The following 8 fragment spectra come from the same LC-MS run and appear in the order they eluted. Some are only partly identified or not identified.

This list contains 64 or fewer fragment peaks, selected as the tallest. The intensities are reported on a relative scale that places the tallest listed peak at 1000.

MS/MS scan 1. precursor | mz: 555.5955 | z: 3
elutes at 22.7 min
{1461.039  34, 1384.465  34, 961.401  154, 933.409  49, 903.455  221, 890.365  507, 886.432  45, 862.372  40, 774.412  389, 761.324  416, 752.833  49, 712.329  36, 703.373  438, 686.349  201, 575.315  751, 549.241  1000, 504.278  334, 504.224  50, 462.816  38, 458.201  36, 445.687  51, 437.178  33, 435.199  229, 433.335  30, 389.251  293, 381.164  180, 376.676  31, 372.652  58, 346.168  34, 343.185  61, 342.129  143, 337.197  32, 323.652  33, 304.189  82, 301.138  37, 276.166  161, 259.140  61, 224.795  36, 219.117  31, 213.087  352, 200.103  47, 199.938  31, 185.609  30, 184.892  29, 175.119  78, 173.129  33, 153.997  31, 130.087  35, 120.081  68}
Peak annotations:
- 175.12: y1
- 200.10: internal AQ
- 213.09: internal PD
- 259.14: y2-17
- 276.17: y2
- 323.65: b5^2
- 342.13: internal PDE
- 343.19: y6-18^2
- 372.65: b6-17^2
- 381.16: b6^2
- 389.25: y3
- 435.20: b3
- 445.69: b7^2
- 504.28: y4
- 549.24: b4
- 575.32: y5
- 686.35: y6-17
- 703.37: y6
- 761.32: b6
- 774.41: y7
- 862.37: a7
- 886.43: y8-17
- 890.37: b7
- 903.46: y8
- 933.41: a8
- 961.40: b8
Possible sequences: {"RYDNPDEAQADITR with an M+1 precursor": "99%"}
Elemental formula: C68H106N22O27

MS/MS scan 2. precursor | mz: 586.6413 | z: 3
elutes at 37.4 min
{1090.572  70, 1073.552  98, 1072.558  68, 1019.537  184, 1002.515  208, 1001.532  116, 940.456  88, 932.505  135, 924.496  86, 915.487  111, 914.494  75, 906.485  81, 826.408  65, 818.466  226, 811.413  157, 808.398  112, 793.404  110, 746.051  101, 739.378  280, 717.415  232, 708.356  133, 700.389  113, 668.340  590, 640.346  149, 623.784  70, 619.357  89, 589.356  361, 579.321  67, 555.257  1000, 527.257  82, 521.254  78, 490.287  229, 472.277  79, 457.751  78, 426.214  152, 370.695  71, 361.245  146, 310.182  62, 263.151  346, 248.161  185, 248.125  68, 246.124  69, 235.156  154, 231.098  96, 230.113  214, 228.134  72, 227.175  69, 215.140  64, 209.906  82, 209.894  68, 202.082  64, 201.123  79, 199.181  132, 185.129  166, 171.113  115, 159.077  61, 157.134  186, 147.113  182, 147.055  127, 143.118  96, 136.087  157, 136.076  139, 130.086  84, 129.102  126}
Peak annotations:
- 129.10: y1-18
- 130.09: y1-17
- 136.08: imm(Y)
- 136.09: a1
- 147.11: y1
- 157.13: internal IA-28
- 159.08: internal AS
- 185.13: internal IA
- 202.08: internal SN
- 215.14: internal LT
- 228.13: internal QV
- 230.11: internal TQ
- 235.16: a2
- 248.16: y2
- 263.15: b2
- 361.25: y3
- 426.21: b3
- 457.75: y8-18^2
- 472.28: y4-18
- 490.29: y4
- 521.25: b9^2
- 555.26: b4
- 589.36: y5
- 640.35: a5
- 668.34: b5
- 700.39: y6-17
- 717.42: y6
- 739.38: b6
- 808.40: b7-18
- 818.47: y7
- 826.41: b7
- 914.49: y8-18
- 915.49: y8-17
- 932.51: y8
- 940.46: b8
- 1001.53: y9-18
- 1002.52: y9-17
- 1019.54: y9
- 1072.56: y10-18
- 1073.55: y10-17
- 1090.57: y10
Possible sequences: {"(+26)-HVYEIASNTQVELTK": "85%", "something else": "15%"}
Taxon: Cupriavidus necator

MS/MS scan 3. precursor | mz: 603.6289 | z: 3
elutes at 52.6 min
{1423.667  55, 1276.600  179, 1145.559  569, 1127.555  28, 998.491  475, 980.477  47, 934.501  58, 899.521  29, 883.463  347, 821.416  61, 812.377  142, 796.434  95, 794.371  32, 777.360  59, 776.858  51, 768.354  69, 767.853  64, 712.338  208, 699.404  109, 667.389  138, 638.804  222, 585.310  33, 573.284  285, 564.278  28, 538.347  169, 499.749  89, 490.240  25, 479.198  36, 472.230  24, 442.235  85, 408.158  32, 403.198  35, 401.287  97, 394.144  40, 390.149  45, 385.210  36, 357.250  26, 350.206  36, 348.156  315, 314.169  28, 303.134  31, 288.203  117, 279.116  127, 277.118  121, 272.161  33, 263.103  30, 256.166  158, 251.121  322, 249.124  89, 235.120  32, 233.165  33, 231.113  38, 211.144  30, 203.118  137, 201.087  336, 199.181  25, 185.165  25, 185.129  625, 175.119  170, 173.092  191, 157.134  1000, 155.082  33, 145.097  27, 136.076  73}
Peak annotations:
- 157.13: a2
- 173.09: internal AE-28
- 175.12: y1
- 185.13: b2
- 201.09: internal AE
- 249.12: internal EF-28
- 251.12: internal FM-28
- 256.17: b3
- 263.10: internal FD
- 277.12: internal EF
- 279.12: internal FM
- 288.20: y2
- 314.17: internal LAE
- 348.16: internal AEF
- 385.21: b4
- 390.15: internal EFM-18
- 394.14: internal MFD
- 401.29: y3
- 408.16: internal EFM
- 442.24: y7^2
- 479.20: internal AEFM
- 499.75: y8^2
- 538.35: y4
- 564.28: y9-18^2
- 573.28: y9^2
- 638.80: y10^2
- 667.39: y5
- 712.34: y11^2
- 767.85: y12-18^2
- 768.35: y12-18^2 iso1
- 776.86: y12^2
- 777.36: y12^2 iso1
- 796.43: y6
- 812.38: y13^2
- 883.46: y7
- 980.48: y8-18
- 998.49: y8
- 1127.56: y9-18
- 1145.56: y9
- 1276.60: y10
- 1423.67: y11
Possible sequences: {"ALAEFMFDSEEHLIR with an M+1 precursor": "99%"}
Elemental formula: C81H122N20O25S
Taxon: Cupriavidus necator

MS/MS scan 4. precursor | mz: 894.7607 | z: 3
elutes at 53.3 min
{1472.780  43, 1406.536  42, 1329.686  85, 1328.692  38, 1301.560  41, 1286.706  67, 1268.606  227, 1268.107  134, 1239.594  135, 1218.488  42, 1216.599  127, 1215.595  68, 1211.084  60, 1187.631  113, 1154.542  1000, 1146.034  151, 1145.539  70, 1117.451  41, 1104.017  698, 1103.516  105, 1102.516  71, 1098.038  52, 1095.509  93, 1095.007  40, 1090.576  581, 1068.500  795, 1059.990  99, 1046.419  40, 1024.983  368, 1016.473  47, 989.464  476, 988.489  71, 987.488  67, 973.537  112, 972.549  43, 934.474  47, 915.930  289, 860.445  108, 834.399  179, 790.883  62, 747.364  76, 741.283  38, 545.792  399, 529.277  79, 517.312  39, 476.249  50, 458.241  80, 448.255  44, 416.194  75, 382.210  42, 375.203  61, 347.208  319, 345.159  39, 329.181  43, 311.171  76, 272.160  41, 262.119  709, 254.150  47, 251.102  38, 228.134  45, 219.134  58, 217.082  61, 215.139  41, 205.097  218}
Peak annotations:
- 205.10: b2
- 215.14: internal LT
- 228.13: internal GGL
- 251.10: internal YS
- 254.15: internal GLT-18
- 262.12: b3
- 272.16: internal GLT
- 329.18: internal GGLT
- 347.21: a4
- 375.20: b4
- 448.26: a5
- 458.24: b5-18
- 476.25: b5
- 529.28: b6-18
- 545.79: y10^2
- 790.88: y14^2
- 834.40: y15^2
- 915.93: y16^2
- 989.46: y17^2
- 1016.47: y18-17^2
- 1024.98: y18^2
- 1059.99: y19-17^2
- 1068.50: y19^2
- 1090.58: y10
- 1095.01: y20-18^2
- 1095.51: y20-17^2
- 1102.52: b11
- 1104.02: y20^2
- 1145.54: y21-18^2
- 1146.03: y21-17^2
- 1154.54: y21^2
- 1211.08: y22^2
- 1239.59: y23^2
- 1268.11: y24^2
- 1268.61: y24^2 iso1
Possible sequences: {"FGGLTASAFYSFNNN(deam)GQEVAGAFRR": "98%"}
Elemental formula: C120H172N34O37
Taxon: Cupriavidus necator

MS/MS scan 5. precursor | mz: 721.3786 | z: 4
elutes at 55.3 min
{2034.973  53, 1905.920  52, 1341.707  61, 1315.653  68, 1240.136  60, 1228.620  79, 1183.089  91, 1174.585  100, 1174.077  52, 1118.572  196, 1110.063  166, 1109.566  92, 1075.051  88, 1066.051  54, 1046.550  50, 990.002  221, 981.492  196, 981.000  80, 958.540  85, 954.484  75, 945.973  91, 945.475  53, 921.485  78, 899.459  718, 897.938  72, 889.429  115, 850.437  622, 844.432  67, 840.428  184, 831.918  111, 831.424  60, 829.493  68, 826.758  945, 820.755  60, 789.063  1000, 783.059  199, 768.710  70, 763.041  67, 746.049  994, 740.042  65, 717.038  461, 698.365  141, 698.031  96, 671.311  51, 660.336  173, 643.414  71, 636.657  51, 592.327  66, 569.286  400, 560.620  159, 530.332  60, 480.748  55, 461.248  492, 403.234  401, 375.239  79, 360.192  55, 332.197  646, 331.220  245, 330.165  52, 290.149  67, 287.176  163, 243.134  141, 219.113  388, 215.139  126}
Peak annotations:
- 215.14: internal TL
- 219.11: internal FA
- 243.13: internal LE
- 330.17: internal LES
- 331.22: y2
- 332.20: b3
- 375.24: a4
- 403.23: b4
- 461.25: y7^2
- 560.62: y14^3
- 569.29: y9^2
- 636.66: y16^3
- 660.34: y17^3
- 698.03: y18^3
- 698.37: y18^3 iso1
- 717.04: y19^3
- 746.05: y20^3
- 789.06: y21^3
- 826.76: y22^3
- 831.42: y14-18^2
- 831.92: y14-17^2
- 840.43: y14^2
- 850.44: y23^3
- 889.43: y15-17^2
- 897.94: y15^2
- 899.46: y24^3
- 921.49: y7
- 945.48: y16-18^2
- 945.97: y16-17^2
- 954.48: y16^2
- 981.00: y17-18^2
- 981.49: y17-17^2
- 990.00: y17^2
- 1046.55: y18^2
- 1066.05: y19-18^2
- 1075.05: y19^2
- 1109.57: y20-18^2
- 1110.06: y20-17^2
- 1118.57: y20^2
- 1174.08: y21-18^2
- 1174.59: y21-17^2
- 1183.09: y21^2
- 1341.71: b14-18
Possible sequences: {"AIFALESGIAIDTGRLDTDNTLFDRR with an M+2 precursor": "99%"}
Elemental formula: C125H202N36O42

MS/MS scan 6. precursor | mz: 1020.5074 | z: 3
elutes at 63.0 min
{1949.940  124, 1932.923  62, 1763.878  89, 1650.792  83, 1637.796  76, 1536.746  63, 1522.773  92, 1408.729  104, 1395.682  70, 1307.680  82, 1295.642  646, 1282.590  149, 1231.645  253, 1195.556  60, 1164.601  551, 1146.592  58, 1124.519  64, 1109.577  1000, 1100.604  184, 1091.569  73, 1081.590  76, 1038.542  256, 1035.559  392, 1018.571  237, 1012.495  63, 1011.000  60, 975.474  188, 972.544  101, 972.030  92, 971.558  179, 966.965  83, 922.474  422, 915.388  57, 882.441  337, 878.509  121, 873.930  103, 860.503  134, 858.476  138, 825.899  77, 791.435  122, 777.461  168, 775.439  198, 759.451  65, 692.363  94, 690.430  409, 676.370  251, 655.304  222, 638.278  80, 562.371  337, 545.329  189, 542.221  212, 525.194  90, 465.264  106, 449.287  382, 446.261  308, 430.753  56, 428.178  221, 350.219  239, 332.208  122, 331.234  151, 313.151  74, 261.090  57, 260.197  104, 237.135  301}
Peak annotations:
- 237.14: b2
- 260.20: y2
- 261.09: internal ME
- 313.15: internal PTN
- 331.23: y3
- 332.21: b3-18
- 350.22: b3
- 428.18: internal PTND
- 430.75: b8-18^2
- 446.26: y4
- 449.29: b4
- 542.22: internal PTNDN
- 545.33: y5
- 562.37: b5
- 655.30: internal PTNDNL
- 676.37: y6
- 690.43: b6
- 759.45: b7-18
- 775.44: y7
- 777.46: b7
- 825.90: b15^2
- 858.48: y8-64
- 860.50: b8-18
- 873.93: b16-17^2
- 878.51: b8
- 882.44: b16^2
- 922.47: y8
- 966.97: y17-17^2
- 971.56: y9-64
- 975.47: y17^2
- 1011.00: y18^2
- 1035.56: y9
- 1038.54: b9
- 1091.57: b10-18
- 1100.60: y10-64
- 1109.58: b10
- 1146.59: y10-18
- 1164.60: y10
- 1231.65: y11-64
- 1295.64: y11
- 1307.68: b12
- 1408.73: y12
- 1522.77: y13
- 1536.75: b14
- 1637.80: y14
- 1650.79: b15
- 1763.88: b16
- 1932.92: y17-17
- 1949.94: y17
Possible sequences: {"HVIVLQSTC(cam)APTNDNLMELM(ox)VMVDALK with an M+1 precursor": "60%", "HVIVLQSTC(cam)APTNDNLMELMVM(ox)VDALK with an M+1 precursor": "35%"}
Taxon: Cupriavidus necator

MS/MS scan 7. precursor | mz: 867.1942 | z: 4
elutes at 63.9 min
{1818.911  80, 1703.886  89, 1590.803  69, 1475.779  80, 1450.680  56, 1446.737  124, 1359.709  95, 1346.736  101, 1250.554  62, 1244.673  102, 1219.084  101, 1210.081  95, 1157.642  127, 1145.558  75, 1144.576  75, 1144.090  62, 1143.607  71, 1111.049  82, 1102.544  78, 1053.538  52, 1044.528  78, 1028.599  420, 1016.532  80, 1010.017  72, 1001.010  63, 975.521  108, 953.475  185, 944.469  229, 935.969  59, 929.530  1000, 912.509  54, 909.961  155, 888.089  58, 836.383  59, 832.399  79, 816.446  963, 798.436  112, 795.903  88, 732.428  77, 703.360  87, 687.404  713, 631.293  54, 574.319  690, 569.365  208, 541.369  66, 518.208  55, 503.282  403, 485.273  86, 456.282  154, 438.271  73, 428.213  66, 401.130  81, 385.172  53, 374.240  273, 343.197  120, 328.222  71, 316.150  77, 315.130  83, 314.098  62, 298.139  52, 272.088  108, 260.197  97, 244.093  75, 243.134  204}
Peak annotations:
- 243.13: internal LE
- 244.09: internal NE
- 260.20: y2
- 298.14: internal LDS-18
- 315.13: internal AEN
- 316.15: internal LDS
- 328.22: b3
- 343.20: internal LTQ
- 374.24: y3
- 428.21: internal LAEN
- 438.27: b4-18
- 456.28: b4
- 485.27: y4-18
- 503.28: y4
- 541.37: a5
- 569.37: b5
- 574.32: y5
- 687.40: y6
- 732.43: b6
- 795.90: b14^2
- 798.44: y7-18
- 816.45: y7
- 909.96: b16^2
- 912.51: y8-17
- 929.53: y8
- 944.47: b17-18^2
- 953.48: b17^2
- 975.52: b8
- 1001.01: b18-18^2
- 1010.02: b18^2
- 1028.60: y9
- 1044.53: b9-18
- 1053.54: b19^2
- 1102.54: b10-17
- 1111.05: b20^2
- 1145.56: b21-18^2
- 1157.64: y10
- 1210.08: b22-18^2
- 1219.08: b22^2
- 1244.67: y11
- 1346.74: b12
- 1359.71: y12
- 1446.74: y13
- 1475.78: b13
- 1590.80: b14
- 1703.89: b15
- 1818.91: b16
Possible sequences: {"LLTQIYNESGKVEDLDSLSDSEVLELAENLK with an M+1 precursor": "99%"}
Elemental formula: C150H246N36O57
Taxon: Cupriavidus necator

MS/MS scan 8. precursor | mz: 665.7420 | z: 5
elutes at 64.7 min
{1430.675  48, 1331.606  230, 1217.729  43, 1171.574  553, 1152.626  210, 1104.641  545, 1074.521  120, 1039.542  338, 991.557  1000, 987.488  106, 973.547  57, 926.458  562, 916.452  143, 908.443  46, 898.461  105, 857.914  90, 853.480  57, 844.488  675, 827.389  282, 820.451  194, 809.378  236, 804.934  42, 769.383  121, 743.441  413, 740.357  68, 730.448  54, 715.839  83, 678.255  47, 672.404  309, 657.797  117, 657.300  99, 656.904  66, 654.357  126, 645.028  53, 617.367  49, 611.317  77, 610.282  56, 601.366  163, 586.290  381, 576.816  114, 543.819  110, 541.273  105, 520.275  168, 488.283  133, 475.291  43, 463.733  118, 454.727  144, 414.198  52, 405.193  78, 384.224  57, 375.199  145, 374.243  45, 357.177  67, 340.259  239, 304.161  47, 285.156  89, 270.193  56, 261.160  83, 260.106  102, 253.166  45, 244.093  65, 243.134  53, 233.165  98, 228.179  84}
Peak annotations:
- 243.13: internal IE
- 244.09: internal EN
- 253.17: b2-17
- 260.11: internal VC(cam)
- 270.19: b2
- 285.16: internal GNL
- 340.26: internal LLI
- 357.18: internal IEN
- 384.22: internal VGNL
- 405.19: b7-18^2
- 414.20: b7^2
- 454.73: b8-18^2
- 463.73: b8^2
- 520.28: b9^2
- 541.27: y5
- 576.82: b10^2
- 586.29: y11^2
- 611.32: b5
- 654.36: y6
- 657.30: y12-18^2
- 657.80: y12-17^2
- 715.84: y13^2
- 740.36: b6
- 769.38: y7
- 809.38: b7-18
- 827.39: b7
- 857.91: y16^2
- 898.46: a8
- 908.44: b8-18
- 916.45: y8
- 926.46: b8
- 987.49: y9
- 1039.54: b9
- 1074.52: y10
- 1152.63: b10
- 1171.57: y11
- 1331.61: y12
- 1430.68: y13
Possible sequences: {"LRPEDESVLLIENVGNLVC(cam)PSAFDLGEAHK with an M+3 precursor": "70%", "LRPEDESVLLIEN(deam)VGNLVC(cam)PSAFDLGEAHK with an M+2 precursor": "25%"}
Taxon: Cupriavidus necator

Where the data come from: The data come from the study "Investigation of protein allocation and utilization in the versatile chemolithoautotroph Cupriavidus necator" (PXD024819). Sample source (organism): Cupriavidus necator H16. Experimental condition: strain: H16 (DSM 428); genome: GCA_000009285.2; material: whole cells; setting: chemostat steady state; medium: minimal medium, ammonium limitation (fructose carbon source); dilution rate: 0.25 per hour. Digested with trypsin. Which instrument and fragmentation? Q Exactive HF and HCD.